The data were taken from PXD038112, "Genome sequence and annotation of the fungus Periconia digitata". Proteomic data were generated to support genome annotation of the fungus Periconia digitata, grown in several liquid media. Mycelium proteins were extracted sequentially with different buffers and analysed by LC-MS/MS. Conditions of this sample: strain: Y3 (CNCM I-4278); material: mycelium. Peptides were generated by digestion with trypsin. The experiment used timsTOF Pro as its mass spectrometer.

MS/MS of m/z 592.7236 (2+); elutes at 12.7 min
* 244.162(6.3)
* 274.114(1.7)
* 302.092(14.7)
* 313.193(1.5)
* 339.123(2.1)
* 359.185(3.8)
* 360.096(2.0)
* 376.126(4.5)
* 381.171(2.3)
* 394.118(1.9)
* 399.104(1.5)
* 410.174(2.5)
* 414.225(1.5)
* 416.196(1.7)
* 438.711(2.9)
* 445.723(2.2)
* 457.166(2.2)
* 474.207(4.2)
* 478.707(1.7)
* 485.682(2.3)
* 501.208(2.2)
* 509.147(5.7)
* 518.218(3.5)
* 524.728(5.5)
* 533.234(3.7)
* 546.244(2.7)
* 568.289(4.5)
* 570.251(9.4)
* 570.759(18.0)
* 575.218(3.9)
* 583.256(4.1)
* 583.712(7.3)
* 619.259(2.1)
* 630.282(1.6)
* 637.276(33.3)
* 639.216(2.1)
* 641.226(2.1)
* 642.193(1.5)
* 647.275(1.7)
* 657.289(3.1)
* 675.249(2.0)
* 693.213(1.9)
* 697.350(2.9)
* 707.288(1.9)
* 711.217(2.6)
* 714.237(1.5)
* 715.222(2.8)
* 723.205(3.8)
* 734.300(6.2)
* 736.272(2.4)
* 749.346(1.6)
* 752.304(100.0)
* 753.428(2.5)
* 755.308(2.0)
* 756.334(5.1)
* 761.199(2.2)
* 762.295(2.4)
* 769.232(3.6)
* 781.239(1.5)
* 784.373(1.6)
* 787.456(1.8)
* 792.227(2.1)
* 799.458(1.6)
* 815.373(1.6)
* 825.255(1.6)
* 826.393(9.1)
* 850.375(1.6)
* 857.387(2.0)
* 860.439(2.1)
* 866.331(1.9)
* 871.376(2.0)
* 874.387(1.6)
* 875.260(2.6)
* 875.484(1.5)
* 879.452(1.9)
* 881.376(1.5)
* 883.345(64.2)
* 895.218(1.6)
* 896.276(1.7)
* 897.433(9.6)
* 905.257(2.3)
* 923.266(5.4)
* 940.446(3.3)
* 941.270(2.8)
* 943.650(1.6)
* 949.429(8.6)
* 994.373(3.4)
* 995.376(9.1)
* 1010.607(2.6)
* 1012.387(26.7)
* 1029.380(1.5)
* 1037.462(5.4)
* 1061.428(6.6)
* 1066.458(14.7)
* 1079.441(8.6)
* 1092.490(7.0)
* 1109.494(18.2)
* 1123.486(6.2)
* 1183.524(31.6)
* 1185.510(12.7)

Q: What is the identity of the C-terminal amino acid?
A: The residue is lysine (K).

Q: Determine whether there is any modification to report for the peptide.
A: No, none.

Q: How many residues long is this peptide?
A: 10 residues.

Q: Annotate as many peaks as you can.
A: y2 (244.162), y3 (359.185), y4 (474.207), y5 (637.276), y6 (752.304), y7 (883.345), y8 (1012.387), b3 (302.092), b6 (711.217), b8 (941.270), y5-H2O (619.259), y6-H2O (734.300), y7-NH3 (866.331), y8-H2O (994.373), y8-NH3 (995.376), b6-H2O (693.213), b8-H2O (923.266), prec-H2O 2+ (583.712), DYD internal (394.118), DYDD internal (509.147)

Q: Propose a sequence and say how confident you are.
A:
1. GDEMDYDDPK (confidence 99%)